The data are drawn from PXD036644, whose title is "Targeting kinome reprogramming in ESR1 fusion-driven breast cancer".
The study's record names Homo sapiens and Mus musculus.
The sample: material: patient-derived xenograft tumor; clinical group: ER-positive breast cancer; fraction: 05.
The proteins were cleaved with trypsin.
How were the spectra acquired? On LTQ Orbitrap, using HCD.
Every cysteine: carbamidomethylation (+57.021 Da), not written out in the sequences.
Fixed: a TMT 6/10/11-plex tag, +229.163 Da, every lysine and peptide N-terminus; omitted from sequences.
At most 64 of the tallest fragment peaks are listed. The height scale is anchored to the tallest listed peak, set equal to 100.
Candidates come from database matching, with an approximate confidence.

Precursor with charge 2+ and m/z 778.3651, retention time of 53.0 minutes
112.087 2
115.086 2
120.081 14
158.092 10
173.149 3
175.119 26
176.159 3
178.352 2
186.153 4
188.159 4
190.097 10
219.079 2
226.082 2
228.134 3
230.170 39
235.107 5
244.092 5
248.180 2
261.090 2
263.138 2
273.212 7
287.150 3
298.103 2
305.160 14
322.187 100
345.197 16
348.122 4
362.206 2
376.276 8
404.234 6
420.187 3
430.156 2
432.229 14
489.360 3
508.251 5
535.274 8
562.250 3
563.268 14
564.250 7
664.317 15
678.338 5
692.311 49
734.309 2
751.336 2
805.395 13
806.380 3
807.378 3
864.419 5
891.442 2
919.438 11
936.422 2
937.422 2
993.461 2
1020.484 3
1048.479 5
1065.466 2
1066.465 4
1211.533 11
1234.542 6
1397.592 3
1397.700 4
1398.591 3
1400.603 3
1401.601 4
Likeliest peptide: DSMEINEADFR (secure, 99%)
PTMs: only the fixed ones; Chemical formula: C62[13C]4H103N16[15N]O24S; Share of listed intensity explained: 79%; Measured neutral mass: 1554.716 Da
Peak annotations:
112.087 2 Imm-R-NH3
115.086 2 unassigned
120.081 14 Imm-F
158.092 10 y_1-NH3
173.149 3 unassigned
175.119 26 y_1
176.159 3 unassigned
178.352 2 unassigned
186.153 4 unassigned
188.159 4 unassigned
190.097 10 unassigned
219.079 2 int(SM)
226.082 2 int(NE-H2O)
228.134 3 int(IN)
230.170 39 tag ion
235.107 5 unassigned
244.092 5 int(NE)
248.180 2 unassigned
261.090 2 int(ME)
263.138 2 unassigned
273.212 7 unassigned
287.150 3 unassigned
298.103 2 unassigned
305.160 14 y_2-NH3
322.187 100 y_2
345.197 16 b_1
348.122 4 int(SME)
362.206 2 unassigned
376.276 8 unassigned
404.234 6 a_2
420.187 3 y_3-NH3
430.156 2 int(NEAD)
432.229 14 b_2
489.360 3 unassigned
508.251 5 y_4
535.274 8 a_3
562.250 3 unassigned
563.268 14 b_3
564.250 7 unassigned
664.317 15 a_4
678.338 5 unassigned
692.311 49 b_4
734.309 2 y_6-NH3
751.336 2 y_6
805.395 13 b_5
806.380 3 unassigned
807.378 3 unassigned
864.419 5 y_7
891.442 2 a_6
919.438 11 b_6
936.422 2 unassigned
937.422 2 unassigned
993.461 2 y_8
1020.484 3 a_7
1048.479 5 b_7
1065.466 2 unassigned
1066.465 4 unassigned
1211.533 11 y_10
1234.542 6 b_9
1397.592 3 unassigned
1397.700 4 unassigned
1398.591 3 unassigned
1400.603 3 unassigned
1401.601 4 unassigned